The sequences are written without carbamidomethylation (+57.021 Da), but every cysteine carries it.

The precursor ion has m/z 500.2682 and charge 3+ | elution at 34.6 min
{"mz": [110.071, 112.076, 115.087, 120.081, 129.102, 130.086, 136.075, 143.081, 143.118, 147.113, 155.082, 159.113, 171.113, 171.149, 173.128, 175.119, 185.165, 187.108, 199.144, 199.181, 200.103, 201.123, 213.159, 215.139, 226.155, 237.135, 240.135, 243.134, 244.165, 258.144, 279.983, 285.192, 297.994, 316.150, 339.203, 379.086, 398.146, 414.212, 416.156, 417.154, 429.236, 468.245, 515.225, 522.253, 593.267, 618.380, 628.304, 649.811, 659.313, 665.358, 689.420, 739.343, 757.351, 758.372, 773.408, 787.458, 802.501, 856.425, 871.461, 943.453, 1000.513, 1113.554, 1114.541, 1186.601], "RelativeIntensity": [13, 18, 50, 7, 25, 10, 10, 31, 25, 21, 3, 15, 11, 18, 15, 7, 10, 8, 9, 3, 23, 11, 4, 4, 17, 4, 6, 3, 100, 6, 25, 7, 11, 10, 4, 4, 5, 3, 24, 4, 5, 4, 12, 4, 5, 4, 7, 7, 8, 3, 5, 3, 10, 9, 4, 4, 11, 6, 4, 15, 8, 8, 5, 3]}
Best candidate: AAGLSVEIVHYDPK
Probability correct: 99%
Modified residues: none; Precursor mass error: +0.0 ppm; Backbone bonds with an ion: 10 of 13; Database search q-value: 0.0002; Precursor neutral mass: 1497.783 Da
Annotation: 110.071 -> imm(H), 115.087 -> a2, 129.102 -> y1-18, 130.086 -> y1-17, 136.075 -> imm(Y), 143.081 -> b2, 147.113 -> y1, 200.103 -> b3, 226.155 -> y2-18, 240.135 -> int GLS-18, 244.165 -> y2, 258.144 -> int GLS, 316.150 -> int SVE, 416.156 -> int HYD, 429.236 -> int LSVE, 515.225 -> int VHYD, 522.253 -> y4, 659.313 -> y5, 758.372 -> y6, 871.461 -> y7, 1000.513 -> y8, 1186.601 -> y10

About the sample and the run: The sample derives from Nicotiana benthamiana. The study searches for proteins that interact with lipid droplet biogenesis factors in plants. GFP-tagged Arabidopsis LDIP and SEIPIN1 (with or without co-expressed LEC2) or free GFP were transiently expressed in Nicotiana benthamiana leaves and captured on GFP-Trap beads, and co-purified proteins were identified by mass spectrometry. Experimental condition: material: leaf GFP affinity capture eluate; extract: GFP-Trap pull-down, in-gel trypsin digest. enzyme=trypsin. The instrument was Q Exactive.